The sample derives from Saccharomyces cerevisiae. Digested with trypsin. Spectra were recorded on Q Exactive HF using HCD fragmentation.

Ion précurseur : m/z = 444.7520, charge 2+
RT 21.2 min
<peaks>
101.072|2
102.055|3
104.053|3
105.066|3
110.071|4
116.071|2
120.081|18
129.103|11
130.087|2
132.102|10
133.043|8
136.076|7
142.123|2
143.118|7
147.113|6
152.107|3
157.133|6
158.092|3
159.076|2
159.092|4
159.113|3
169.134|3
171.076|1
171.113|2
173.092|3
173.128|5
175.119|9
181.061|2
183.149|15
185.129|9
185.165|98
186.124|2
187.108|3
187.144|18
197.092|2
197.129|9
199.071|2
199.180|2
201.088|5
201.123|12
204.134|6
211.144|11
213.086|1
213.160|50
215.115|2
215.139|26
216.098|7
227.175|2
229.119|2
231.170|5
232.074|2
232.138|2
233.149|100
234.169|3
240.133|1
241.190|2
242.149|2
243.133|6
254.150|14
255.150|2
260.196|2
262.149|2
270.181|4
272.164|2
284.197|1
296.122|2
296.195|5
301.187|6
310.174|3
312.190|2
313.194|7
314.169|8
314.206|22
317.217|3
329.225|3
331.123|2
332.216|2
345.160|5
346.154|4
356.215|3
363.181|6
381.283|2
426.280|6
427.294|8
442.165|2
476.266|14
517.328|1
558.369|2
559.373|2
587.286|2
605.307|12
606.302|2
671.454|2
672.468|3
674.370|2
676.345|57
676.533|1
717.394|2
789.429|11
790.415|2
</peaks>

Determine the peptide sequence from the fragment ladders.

Precursor at m/z 444.7520 and 2+, hence neutral mass 887.489 Da.

Here is the y series, read from the C-terminus and starting from water plus a proton (19.018):
y1 175.119: +156.101 = R
y2 232.138: +57.019 = G
y3 363.181: +131.043 = M
y4 476.266: +113.085 = L/I
y5 605.307: +129.041 = E
y6 676.345: +71.038 = A
y7 789.429: +113.084 = L/I
Difference between MH+ and the last y ion: 99.07 = V

b ions: N-terminus first, starting mass one proton (1.007):
b2 213.160: +212.153 = possibly L/I + V
b3 284.197: +71.037 = A

The spectrum matches VLAELMGR, whose calculated mass is 887.490 Da. Caveat: nothing in these steps tells L from I.

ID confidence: confident, 99%
Labelled peaks: 175.119 is y1+, 232.138 is y2+, 363.181 is y3+, 476.266 is y4+, 605.307 is y5+, 676.345 is y6+, 789.429 is y7+, 213.160 is b2+, 284.197 is b3+, 158.092 is y1-NH3+, 215.115 is y2-NH3+, 346.154 is y3-NH3+, 185.165 is a2+, 314.169 is internal LAE, 102.055 is Imm-E, 104.053 is Imm-M